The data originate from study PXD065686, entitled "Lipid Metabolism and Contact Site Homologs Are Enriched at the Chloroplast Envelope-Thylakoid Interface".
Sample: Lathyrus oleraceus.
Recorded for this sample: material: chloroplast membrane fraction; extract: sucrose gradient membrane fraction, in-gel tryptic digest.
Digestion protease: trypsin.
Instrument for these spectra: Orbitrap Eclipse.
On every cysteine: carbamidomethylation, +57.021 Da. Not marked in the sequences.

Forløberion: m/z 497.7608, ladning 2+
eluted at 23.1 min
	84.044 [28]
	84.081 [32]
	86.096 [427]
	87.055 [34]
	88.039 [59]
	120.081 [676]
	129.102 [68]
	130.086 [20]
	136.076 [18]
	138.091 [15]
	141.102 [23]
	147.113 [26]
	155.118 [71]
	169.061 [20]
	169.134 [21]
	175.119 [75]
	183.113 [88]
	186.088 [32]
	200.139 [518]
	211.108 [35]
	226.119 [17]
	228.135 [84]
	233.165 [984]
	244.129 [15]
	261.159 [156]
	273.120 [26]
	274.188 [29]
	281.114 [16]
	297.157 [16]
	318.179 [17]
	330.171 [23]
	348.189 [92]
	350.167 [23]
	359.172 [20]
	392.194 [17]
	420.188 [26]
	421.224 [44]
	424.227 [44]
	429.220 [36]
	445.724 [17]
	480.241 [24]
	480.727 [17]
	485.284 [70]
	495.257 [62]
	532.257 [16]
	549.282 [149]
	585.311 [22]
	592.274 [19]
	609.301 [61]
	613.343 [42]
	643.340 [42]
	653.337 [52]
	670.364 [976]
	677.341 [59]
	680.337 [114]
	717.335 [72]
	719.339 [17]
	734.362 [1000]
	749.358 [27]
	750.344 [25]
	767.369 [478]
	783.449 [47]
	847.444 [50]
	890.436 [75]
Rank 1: FIGQQM[+15.9949]VR
Match confidence: near certain
Formula: C43H71N13O12S; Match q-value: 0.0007; Protein: Homoserine kinase (KIW84_020019, A0A9D4Y642); Location: 333-340
Fragment annotation: immonium Q-NH3 84.044, immonium L/I 86.096, immonium F 120.081, y1 175.119, internal GQ 186.088, a2 233.165, b2 261.159, y2 274.188, b3 318.179, y6-NH3²⁺ 359.172, y3 421.224, y7²⁺ 424.227, y4-CH4SO 485.284, y4-NH3 532.257, y4 549.282, y5-CH4SO 613.343, y6-CH4SO 670.364, y5 677.341, y6-NH3 717.335, y6 734.362, y7-CH4SO 783.449, y7 847.444